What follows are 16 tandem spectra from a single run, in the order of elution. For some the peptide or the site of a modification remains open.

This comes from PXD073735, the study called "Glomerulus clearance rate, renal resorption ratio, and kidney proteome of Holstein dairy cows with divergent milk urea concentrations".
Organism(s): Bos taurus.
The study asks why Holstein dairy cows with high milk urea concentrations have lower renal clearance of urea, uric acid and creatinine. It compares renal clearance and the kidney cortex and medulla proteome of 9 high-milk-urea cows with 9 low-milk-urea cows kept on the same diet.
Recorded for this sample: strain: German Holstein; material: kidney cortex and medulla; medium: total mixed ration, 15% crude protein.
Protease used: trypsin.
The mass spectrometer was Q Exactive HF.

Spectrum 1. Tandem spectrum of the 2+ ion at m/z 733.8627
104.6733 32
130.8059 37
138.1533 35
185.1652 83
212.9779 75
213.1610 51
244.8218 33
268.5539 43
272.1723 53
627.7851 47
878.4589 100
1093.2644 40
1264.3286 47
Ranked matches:
  VISC[Propionamide]DGGGGALGHPR, probability 60%
What each peak is: 185.1652 [a2], 213.1610 [b2], 272.1723 [y2], 627.7851 [y13²⁺], 878.4589 [y10]

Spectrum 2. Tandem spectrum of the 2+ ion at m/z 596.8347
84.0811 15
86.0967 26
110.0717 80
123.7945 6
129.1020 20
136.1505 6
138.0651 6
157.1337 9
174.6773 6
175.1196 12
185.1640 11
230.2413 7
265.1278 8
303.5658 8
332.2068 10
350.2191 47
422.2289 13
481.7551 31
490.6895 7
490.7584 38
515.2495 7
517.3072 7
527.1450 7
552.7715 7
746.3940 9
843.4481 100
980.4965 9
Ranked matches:
  LVHPALQQMR, probability 90%
Mods: none
Backbone bonds with an ion: 4 of 9
Source protein: Amine oxidase (AOC1, Q3MHQ1)
What each peak is: 86.0967 [immonium L/I], 110.0717 [immonium H], 175.1196 [y1], 185.1640 [a2], 332.2068 [b3-H2O], 350.2191 [b3], 422.2289 [y7²⁺], 490.7584 [y8²⁺], 746.3940 [y6], 843.4481 [y7], 980.4965 [y8]

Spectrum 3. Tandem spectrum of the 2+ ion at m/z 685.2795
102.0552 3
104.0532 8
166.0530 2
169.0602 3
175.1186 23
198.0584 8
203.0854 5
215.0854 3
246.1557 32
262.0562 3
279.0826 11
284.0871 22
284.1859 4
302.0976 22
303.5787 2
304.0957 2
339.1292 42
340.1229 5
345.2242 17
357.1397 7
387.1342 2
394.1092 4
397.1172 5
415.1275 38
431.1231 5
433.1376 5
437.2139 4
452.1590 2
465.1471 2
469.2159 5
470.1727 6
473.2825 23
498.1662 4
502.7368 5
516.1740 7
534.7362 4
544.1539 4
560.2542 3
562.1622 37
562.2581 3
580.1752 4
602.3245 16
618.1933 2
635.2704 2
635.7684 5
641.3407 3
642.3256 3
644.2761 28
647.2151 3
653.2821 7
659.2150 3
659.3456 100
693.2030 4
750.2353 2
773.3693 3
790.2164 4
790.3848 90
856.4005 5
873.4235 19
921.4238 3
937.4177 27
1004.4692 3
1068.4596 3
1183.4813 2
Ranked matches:
  EGDMM[Oxidation]MGEQVAR, probability 99%
Mods: oxidation on M5
Backbone bonds with an ion: 10 of 11
Source protein: Prostaglandin reductase 1 (PTGR1, Q3SZJ4)
What each peak is: 102.0552 [a1], 104.0532 [immonium M], 169.0602 [b2-H2O], 175.1186 [y1], 246.1557 [y2], 279.0826 [MM[Oxidation] internal], 284.0871 [b3-H2O], 302.0976 [b3], 304.0957 [GDM internal], 345.2242 [y3], 394.1092 [DMM[Oxidation] internal], 415.1275 [b4-H2O], 433.1376 [b4], 437.2139 [y8-CH4SO²⁺], 465.1471 [M[Oxidation]MGE internal], 469.2159 [y8²⁺], 473.2825 [y4], 502.7368 [y9-CH4SO²⁺], 516.1740 [b5-CH4SO], 534.7362 [y9²⁺], 562.1622 [b5-H2O], 580.1752 [b5], 602.3245 [y5], 641.3407 [y6-H2O], 642.3256 [y6-NH3], 647.2151 [b6-CH4SO], 653.2821 [precursor-CH4SO²⁺], 659.3456 [y6], 693.2030 [b6-H2O], 790.3848 [y7], 873.4235 [y8-CH4SO], 937.4177 [y8], 1004.4692 [y9-CH4SO], 1068.4596 [y9], 1183.4813 [y10]

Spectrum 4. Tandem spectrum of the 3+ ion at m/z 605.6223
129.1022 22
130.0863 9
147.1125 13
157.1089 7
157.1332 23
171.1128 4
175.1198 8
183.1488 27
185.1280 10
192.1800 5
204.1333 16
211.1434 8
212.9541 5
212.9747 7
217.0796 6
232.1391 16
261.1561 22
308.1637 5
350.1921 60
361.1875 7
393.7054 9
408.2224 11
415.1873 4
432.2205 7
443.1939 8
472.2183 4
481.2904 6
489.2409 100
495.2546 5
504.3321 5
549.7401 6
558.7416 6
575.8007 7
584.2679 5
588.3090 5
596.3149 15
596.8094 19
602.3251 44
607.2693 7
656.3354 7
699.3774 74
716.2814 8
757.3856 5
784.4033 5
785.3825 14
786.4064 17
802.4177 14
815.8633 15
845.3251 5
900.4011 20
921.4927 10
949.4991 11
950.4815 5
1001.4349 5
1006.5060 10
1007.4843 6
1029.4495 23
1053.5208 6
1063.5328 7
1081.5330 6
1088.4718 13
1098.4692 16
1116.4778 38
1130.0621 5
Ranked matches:
  ALGREEEDESPLGAEGR, probability 99%
Mods: none
Backbone bonds with an ion: 12 of 16
Source protein: Paralemmin 3 (PALM3, A0A3Q1LZW1)
What each peak is: 157.1089 [y1-H2O], 157.1332 [a2], 171.1128 [LG internal], 175.1198 [y1], 183.1488 [PL-CO internal], 185.1280 [b2], 211.1434 [PL internal], 217.0796 [ES internal], 232.1391 [y2], 350.1921 [y7²⁺], 361.1875 [y3], 393.7054 [y8²⁺], 415.1873 [y4-NH3], 432.2205 [y4], 472.2183 [y5-NH3], 489.2409 [y5], 549.7401 [b10-H2O²⁺], 558.7416 [b10²⁺], 602.3251 [y6], 607.2693 [b11²⁺], 656.3354 [b6], 699.3774 [y7], 757.3856 [a7], 785.3825 [b7], 786.4064 [y8], 815.8633 [y15²⁺], 900.4011 [b8], 1029.4495 [b9], 1098.4692 [b10-H2O], 1116.4778 [b10]

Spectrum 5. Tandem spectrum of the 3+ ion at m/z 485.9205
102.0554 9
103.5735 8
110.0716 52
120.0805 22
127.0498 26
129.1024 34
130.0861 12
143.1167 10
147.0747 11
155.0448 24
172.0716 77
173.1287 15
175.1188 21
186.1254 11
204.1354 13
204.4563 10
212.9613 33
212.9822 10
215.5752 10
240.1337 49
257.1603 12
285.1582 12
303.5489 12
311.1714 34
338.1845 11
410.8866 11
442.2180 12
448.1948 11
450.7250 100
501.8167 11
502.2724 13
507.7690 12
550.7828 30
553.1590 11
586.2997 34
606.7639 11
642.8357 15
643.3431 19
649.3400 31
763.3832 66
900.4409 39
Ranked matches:
  GNLASIHNFNVNR, probability 99%
Mods: none
Backbone bonds with an ion: 8 of 12
Source protein: MGC140461 protein (MGC140461, A4IF76)
What each peak is: 110.0716 [immonium H], 120.0805 [immonium F], 155.0448 [b2-NH3], 172.0716 [b2], 175.1188 [y1], 257.1603 [a3], 285.1582 [b3], 338.1845 [b4-H2O], 450.7250 [y7²⁺], 502.2724 [y4], 550.7828 [y9²⁺], 586.2997 [y10²⁺], 649.3400 [y5], 763.3832 [y6], 900.4409 [y7]

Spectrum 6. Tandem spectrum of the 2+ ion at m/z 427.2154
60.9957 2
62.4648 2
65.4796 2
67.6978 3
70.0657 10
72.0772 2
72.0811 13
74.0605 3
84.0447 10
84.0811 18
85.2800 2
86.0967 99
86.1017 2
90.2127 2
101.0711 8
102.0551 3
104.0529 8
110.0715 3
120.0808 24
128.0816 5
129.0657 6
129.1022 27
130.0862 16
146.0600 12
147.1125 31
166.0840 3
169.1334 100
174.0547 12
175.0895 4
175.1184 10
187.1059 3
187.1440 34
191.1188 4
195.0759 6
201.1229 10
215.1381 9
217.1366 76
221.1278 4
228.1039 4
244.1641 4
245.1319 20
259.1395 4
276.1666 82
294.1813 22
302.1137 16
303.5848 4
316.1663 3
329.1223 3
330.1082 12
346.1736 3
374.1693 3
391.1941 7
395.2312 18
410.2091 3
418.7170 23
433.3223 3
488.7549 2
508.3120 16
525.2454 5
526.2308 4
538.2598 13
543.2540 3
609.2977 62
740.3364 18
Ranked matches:
  LMAFDTR, probability 99%
Mods: none
Backbone bonds with an ion: 6 of 6
Source protein: G protein subunit alpha 13 (GNA13, G5E6P3)
What each peak is: 74.0605 [immonium T], 86.0967 [immonium L/I], 104.0529 [immonium M], 120.0808 [immonium F], 175.1184 [y1], 217.1366 [a2], 245.1319 [b2], 259.1395 [y2-NH3], 276.1666 [y2], 316.1663 [b3], 374.1693 [y3-NH3], 391.1941 [y3], 538.2598 [y4], 609.2977 [y5], 740.3364 [y6]

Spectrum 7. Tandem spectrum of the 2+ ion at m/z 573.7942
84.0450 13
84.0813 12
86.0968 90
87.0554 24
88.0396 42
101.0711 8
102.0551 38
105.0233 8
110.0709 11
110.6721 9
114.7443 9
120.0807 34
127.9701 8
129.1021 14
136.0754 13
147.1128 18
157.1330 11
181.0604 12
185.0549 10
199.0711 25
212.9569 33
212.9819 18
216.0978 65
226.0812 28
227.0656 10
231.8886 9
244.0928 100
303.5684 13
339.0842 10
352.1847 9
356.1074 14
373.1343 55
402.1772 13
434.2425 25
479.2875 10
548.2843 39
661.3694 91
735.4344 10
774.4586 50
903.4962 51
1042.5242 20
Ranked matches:
  NEEILNC[Propionamide]LK, probability 99%
Mods: propionamide on C7
Backbone bonds with an ion: 6 of 8
Source protein: Glutathione peroxidase 1 (GPX1, P00435)
What each peak is: 84.0450 [immonium E-H2O], 84.0813 [immonium K-NH3], 86.0968 [immonium L/I], 87.0554 [a1], 102.0551 [immonium E], 129.1021 [y1-H2O], 147.1128 [y1], 216.0978 [a2], 226.0812 [b2-H2O], 227.0656 [b2-NH3], 244.0928 [b2], 356.1074 [b3-NH3], 373.1343 [b3], 402.1772 [LNC[Propionamide] internal], 434.2425 [y3], 548.2843 [y4], 661.3694 [y5], 774.4586 [y6], 903.4962 [y7]

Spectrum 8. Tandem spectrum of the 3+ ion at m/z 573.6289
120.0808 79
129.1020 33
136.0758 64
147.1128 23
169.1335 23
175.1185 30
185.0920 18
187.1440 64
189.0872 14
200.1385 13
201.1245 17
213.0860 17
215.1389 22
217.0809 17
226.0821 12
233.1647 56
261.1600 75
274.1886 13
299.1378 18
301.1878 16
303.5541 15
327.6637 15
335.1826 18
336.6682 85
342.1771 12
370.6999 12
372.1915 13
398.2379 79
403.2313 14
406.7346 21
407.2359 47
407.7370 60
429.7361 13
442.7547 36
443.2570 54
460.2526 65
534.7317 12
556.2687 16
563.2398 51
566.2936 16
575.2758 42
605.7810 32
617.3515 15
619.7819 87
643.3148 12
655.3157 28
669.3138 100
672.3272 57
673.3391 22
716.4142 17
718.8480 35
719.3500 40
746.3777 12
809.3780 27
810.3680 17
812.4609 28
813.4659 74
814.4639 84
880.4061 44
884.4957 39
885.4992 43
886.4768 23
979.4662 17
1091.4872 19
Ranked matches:
  IEAINQAVANEYEVR, probability 90%
Mods: none
Backbone bonds with an ion: 7 of 14
What each peak is: 136.0758 [immonium Y], 175.1185 [y1], 215.1389 [a2], 274.1886 [y2], 403.2313 [y3], 566.2936 [y4], 809.3780 [y6], 880.4061 [y7], 979.4662 [y8]

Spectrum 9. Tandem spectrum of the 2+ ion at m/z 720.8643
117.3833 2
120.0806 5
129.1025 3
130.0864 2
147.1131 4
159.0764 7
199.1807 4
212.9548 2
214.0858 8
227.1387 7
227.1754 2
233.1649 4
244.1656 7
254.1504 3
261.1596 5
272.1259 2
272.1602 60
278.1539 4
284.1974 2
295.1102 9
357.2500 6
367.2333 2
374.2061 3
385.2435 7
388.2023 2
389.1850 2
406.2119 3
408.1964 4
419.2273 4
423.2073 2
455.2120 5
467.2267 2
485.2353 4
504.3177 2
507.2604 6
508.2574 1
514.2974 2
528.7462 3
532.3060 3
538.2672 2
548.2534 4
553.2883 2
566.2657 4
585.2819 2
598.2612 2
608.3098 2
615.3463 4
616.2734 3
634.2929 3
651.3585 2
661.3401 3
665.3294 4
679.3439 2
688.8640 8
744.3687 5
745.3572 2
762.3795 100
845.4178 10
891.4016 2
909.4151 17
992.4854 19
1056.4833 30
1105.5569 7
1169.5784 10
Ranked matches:
  TGIIFM[Oxidation]PGTTQMK, probability 99%
Mods: oxidation on M6
Backbone bonds with an ion: 11 of 12
Source protein: Acyl-coenzyme A synthetase ACSM1, mitochondrial (ACSM1, Q9BEA2)
What each peak is: 120.0806 [immonium F], 129.1025 [y1-H2O], 130.0864 [y1-NH3], 147.1131 [y1], 159.0764 [b2], 199.1807 [II-CO internal], 227.1754 [II internal], 233.1649 [IF-CO internal], 244.1656 [a3], 254.1504 [b3-H2O], 261.1596 [IF internal], 272.1602 [b3], 278.1539 [y2], 284.1974 [GII internal], 295.1102 [FM[Oxidation] internal], 357.2500 [a4], 367.2333 [b4-H2O], 385.2435 [b4], 388.2023 [y3-H2O], 389.1850 [y3-NH3], 406.2119 [y3], 408.1964 [IFM[Oxidation] internal], 455.2120 [y8²⁺], 485.2353 [PGTTQ internal], 504.3177 [a5], 507.2604 [y4], 514.2974 [b5-H2O], 528.7462 [y9²⁺], 532.3060 [b5], 553.2883 [y10-CH4SO²⁺], 585.2819 [y10²⁺], 608.3098 [y5], 615.3463 [b6-CH4SO], 616.2734 [PGTTQM internal], 661.3401 [b6-H2O], 665.3294 [y6], 679.3439 [b6], 688.8640 [precursor-CH4SO²⁺], 744.3687 [y7-H2O], 745.3572 [y7-NH3], 762.3795 [y7], 845.4178 [y8-CH4SO], 891.4016 [y8-H2O], 909.4151 [y8], 992.4854 [y9-CH4SO], 1056.4833 [y9], 1169.5784 [y10]

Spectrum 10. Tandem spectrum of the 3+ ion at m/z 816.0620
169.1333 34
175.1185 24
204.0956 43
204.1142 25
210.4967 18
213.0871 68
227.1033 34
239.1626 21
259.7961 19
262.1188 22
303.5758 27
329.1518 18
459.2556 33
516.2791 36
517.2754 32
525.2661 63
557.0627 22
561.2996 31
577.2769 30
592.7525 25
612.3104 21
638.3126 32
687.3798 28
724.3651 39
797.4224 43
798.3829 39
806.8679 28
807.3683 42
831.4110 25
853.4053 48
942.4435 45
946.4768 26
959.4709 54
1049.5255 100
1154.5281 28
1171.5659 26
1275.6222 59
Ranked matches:
  QVAHFTFQPDPEPVEYGQTQK, probability 90%
Mods: none
Backbone bonds with an ion: 7 of 20
Source protein: 2-oxoisovalerate dehydrogenase subunit beta, mitochondrial (BCKDHB, P21839)
What each peak is: 213.0871 [PD internal], 227.1033 [PE internal], 525.2661 [y9²⁺], 561.2996 [y5], 577.2769 [b10-H2O²⁺], 638.3126 [y11²⁺], 724.3651 [y6], 831.4110 [b7], 853.4053 [y7], 942.4435 [b8-NH3], 959.4709 [b8], 1049.5255 [y9], 1154.5281 [b10-NH3], 1171.5659 [b10], 1275.6222 [y11]

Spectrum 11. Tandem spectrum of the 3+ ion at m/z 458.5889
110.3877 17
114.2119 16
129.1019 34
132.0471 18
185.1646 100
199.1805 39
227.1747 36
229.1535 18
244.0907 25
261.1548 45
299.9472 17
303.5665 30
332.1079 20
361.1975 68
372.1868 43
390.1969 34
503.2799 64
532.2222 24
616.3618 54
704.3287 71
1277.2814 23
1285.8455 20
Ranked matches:
  VTSEDLILIENK, probability 90%
Mods: none
Backbone bonds with an ion: 5 of 11
Source protein: Large ribosomal subunit protein bL21m (MRPL21, Q2TBS2)
What each peak is: 129.1019 [y1-H2O], 261.1548 [y2], 332.1079 [SED internal], 372.1868 [y3-H2O], 390.1969 [y3], 503.2799 [y4], 532.2222 [b5], 616.3618 [y5]

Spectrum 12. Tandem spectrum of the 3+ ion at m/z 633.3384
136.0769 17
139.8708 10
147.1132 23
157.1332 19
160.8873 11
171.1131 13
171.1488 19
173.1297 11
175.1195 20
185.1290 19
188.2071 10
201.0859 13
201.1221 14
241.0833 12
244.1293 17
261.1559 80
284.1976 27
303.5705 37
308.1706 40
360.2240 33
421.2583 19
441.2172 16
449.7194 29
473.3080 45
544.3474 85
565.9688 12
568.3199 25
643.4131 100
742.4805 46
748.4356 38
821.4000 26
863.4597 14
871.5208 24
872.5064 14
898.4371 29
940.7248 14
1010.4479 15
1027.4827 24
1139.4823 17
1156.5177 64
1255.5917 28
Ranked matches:
  LGHIFTNDEEVVALVNK, probability 99%
Mods: none
Backbone bonds with an ion: 13 of 16
Source protein: Multidrug and toxin extrusion protein (SLC47A2, A0A3Q1MWZ9)
What each peak is: 147.1132 [y1], 157.1332 [AL-CO internal], 171.1131 [b2], 185.1290 [AL internal], 244.1293 [y2-NH3], 261.1559 [y2], 284.1976 [VAL internal], 308.1706 [b3], 360.2240 [y3], 421.2583 [b4], 441.2172 [b8-NH3²⁺], 449.7194 [b8²⁺], 473.3080 [y4], 544.3474 [y5], 568.3199 [b5], 643.4131 [y6], 742.4805 [y7], 871.5208 [y8], 898.4371 [b8], 1010.4479 [b9-NH3], 1027.4827 [b9], 1139.4823 [b10-NH3], 1156.5177 [b10], 1255.5917 [b11]

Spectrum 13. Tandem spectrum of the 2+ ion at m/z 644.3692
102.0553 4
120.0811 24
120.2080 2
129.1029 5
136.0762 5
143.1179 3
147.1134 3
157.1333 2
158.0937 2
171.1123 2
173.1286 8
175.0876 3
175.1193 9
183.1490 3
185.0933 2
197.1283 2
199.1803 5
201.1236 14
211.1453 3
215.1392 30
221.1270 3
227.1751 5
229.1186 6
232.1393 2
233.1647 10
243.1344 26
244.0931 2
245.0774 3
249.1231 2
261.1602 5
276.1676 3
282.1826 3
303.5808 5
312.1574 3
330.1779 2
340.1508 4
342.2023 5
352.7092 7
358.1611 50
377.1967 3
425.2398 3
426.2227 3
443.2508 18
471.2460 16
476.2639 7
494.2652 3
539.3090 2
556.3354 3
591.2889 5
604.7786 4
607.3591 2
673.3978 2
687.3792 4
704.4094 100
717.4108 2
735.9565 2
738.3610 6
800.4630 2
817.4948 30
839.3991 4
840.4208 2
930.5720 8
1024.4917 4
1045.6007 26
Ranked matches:
  LEDILPLAFTR, probability 99%
Mods: none
Backbone bonds with an ion: 7 of 10
Source protein: Heterochromatin protein 1-binding protein 3 (HP1BP3, Q08DU9)
What each peak is: 102.0553 [immonium E], 120.0811 [immonium F], 158.0937 [y1-NH3], 175.1193 [y1], 183.1490 [LP-CO internal], 199.1803 [IL-CO internal], 201.1236 [DI-CO internal], 211.1453 [LP internal], 215.1392 [a2], 221.1270 [FT-CO internal], 227.1751 [IL internal], 229.1186 [DI internal], 243.1344 [b2], 245.0774 [ED internal], 249.1231 [FT internal], 276.1676 [y2], 282.1826 [PLA internal], 340.1508 [b3-H2O], 342.2023 [DIL internal], 352.7092 [y6²⁺], 358.1611 [b3], 443.2508 [a4], 471.2460 [b4], 476.2639 [y4-H2O], 607.3591 [y5], 687.3792 [y6-NH3], 704.4094 [y6], 800.4630 [y7-NH3], 817.4948 [y7], 930.5720 [y8], 1045.6007 [y9]

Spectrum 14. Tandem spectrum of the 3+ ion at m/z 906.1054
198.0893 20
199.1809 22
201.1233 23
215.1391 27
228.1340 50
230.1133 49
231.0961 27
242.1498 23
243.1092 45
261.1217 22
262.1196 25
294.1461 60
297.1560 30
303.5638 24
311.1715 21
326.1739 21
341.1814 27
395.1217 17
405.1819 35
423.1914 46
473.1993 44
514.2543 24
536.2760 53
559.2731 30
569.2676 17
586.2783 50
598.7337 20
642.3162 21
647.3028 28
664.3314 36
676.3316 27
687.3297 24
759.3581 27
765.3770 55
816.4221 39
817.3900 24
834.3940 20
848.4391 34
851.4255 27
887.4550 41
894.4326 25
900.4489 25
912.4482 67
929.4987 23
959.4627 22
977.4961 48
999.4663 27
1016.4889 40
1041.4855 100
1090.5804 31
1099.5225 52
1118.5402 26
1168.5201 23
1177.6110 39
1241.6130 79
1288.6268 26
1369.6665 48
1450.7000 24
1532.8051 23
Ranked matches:
  TENQITSLETMVQSIEFTQIEM[Oxidation]K, probability 99%
Mods: oxidation on M22
Backbone bonds with an ion: 15 of 22
Source protein: Charged multivesicular body protein 6 (CHMP6, A0AAA9TUU3)
What each peak is: 201.1233 [SL internal], 215.1391 [IT internal], 228.1340 [VQ internal], 230.1133 [TQ internal], 231.0961 [b2], 242.1498 [QI internal], 243.1092 [NQ internal], 294.1461 [y2], 405.1819 [y3-H2O], 423.1914 [y3], 473.1993 [b4], 536.2760 [y4], 569.2676 [b5-NH3], 586.2783 [b5], 647.3028 [y5-NH3], 664.3314 [y5], 676.3316 [y11-H2O²⁺], 687.3297 [b6], 765.3770 [y6], 887.4550 [b8], 894.4326 [y7-H2O], 900.4489 [precursor-NH3³⁺], 912.4482 [y7], 977.4961 [y8-CH4SO], 999.4663 [b9-NH3], 1016.4889 [b9], 1041.4855 [y8], 1090.5804 [y9-CH4SO], 1099.5225 [b10-H2O], 1177.6110 [y10-CH4SO], 1241.6130 [y10], 1369.6665 [y11], 1450.7000 [y12-H2O]

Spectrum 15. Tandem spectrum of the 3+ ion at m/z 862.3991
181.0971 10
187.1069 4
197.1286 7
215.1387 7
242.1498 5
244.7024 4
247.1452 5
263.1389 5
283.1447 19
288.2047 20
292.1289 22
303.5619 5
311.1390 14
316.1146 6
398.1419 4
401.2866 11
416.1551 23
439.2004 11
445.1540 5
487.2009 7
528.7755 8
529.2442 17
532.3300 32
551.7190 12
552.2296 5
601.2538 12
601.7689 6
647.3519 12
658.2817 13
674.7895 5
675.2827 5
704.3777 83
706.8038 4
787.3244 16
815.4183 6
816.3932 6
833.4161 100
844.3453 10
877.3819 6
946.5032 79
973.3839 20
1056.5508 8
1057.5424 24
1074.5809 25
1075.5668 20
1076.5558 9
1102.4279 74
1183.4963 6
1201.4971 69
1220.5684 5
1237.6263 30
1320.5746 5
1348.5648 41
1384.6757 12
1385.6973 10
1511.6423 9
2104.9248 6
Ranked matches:
  DYHIEEGEEVFYQLEGDMLLR, probability 99%
Mods: none
Backbone bonds with an ion: 17 of 20
Source protein: 3-hydroxyanthranilate 3,4-dioxygenase (HAAO, Q0VCA8)
What each peak is: 242.1498 [QL internal], 247.1452 [VF internal], 283.1447 [FY-CO internal], 288.2047 [y2], 292.1289 [YQ internal], 311.1390 [FY internal], 316.1146 [EEG internal], 398.1419 [b3-H2O], 401.2866 [y3], 416.1551 [b3], 439.2004 [FYQ internal], 445.1540 [EEGE internal], 487.2009 [b8²⁺], 528.7755 [y9-H2O²⁺], 529.2442 [b4], 532.3300 [y4], 551.7190 [b9²⁺], 601.2538 [b10²⁺], 647.3519 [y5], 658.2817 [b5], 674.7895 [b11²⁺], 704.3777 [y6], 787.3244 [b6], 815.4183 [y7-H2O], 816.3932 [y7-NH3], 833.4161 [y7], 844.3453 [b7], 946.5032 [y8], 973.3839 [b8], 1056.5508 [y9-H2O], 1057.5424 [y9-NH3], 1102.4279 [b9], 1183.4963 [b10-H2O], 1201.4971 [b10], 1237.6263 [y10], 1320.5746 [a11], 1348.5648 [b11], 1384.6757 [y11], 1511.6423 [b12]

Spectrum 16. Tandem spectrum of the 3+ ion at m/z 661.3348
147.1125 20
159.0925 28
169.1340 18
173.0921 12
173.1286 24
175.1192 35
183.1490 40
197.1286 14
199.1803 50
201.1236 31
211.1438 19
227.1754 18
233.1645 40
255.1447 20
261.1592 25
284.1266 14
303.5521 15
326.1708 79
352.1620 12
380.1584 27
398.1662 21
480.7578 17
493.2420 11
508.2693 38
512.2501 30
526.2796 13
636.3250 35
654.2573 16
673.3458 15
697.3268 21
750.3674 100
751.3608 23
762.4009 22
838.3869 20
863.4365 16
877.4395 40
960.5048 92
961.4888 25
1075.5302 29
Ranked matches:
  GGPADIWPLDPLNGAWFR, probability 99%
Mods: none
Backbone bonds with an ion: 8 of 17
Source protein: N-acylethanolamine-hydrolyzing acid amidase (NAAA, A0AAA9TFI7)
What each peak is: 159.0925 [immonium W], 175.1192 [y1], 183.1490 [PL-CO internal], 211.1438 [PL internal], 326.1708 [PLD internal], 380.1584 [b5-H2O], 398.1662 [b5], 480.7578 [y8²⁺], 493.2420 [b6-H2O], 508.2693 [y3], 512.2501 [DIWP internal], 636.3250 [y5], 697.3268 [b7], 750.3674 [y6], 877.4395 [y15-NH3²⁺], 960.5048 [y8], 1075.5302 [y9]